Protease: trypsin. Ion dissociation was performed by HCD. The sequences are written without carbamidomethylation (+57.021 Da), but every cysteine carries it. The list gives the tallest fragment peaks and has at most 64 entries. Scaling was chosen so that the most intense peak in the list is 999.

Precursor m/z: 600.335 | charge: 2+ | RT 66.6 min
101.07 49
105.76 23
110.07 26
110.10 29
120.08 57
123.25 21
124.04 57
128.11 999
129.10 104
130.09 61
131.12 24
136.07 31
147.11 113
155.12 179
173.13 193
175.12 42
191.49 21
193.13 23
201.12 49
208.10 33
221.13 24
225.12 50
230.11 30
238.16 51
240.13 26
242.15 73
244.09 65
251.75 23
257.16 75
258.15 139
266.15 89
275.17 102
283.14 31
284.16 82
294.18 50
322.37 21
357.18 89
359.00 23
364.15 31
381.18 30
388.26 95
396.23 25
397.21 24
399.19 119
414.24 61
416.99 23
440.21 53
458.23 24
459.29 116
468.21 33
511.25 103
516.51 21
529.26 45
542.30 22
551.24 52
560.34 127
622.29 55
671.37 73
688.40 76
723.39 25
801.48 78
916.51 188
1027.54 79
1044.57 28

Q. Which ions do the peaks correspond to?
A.
| m/z | ion |
|---|---|
| 101.07 | imm. Q |
| 128.11 | a1 |
| 129.10 | y1-H2O |
| 130.09 | y1-NH3 |
| 147.11 | y1 |
| 230.11 | QT internal |
| 242.15 | LQ internal |
| 244.09 | QD internal |
| 257.16 | y2-H2O |
| 258.15 | y2-NH3 |
| 266.15 | b2-H2O |
| 275.17 | y2 |
| 284.16 | b2 |
| 357.18 | QDL internal |
| 381.18 | b3-H2O |
| 388.26 | y3 |
| 399.19 | b3 |
| 414.24 | LQTA internal |
| 459.29 | y4 |
| 560.34 | y5 |
| 671.37 | y6-NH3 |
| 688.40 | y6 |
| 801.48 | y7 |
| 916.51 | y8 |
| 1027.54 | y9-NH3 |
| 1044.57 | y9 |

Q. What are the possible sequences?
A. (+42.01)-LQDLQTALQK [confident, 99%]

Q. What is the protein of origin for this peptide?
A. Keratin, type II cytoskeletal 2 oral (KRT76, Q01546), residues 447 to 456.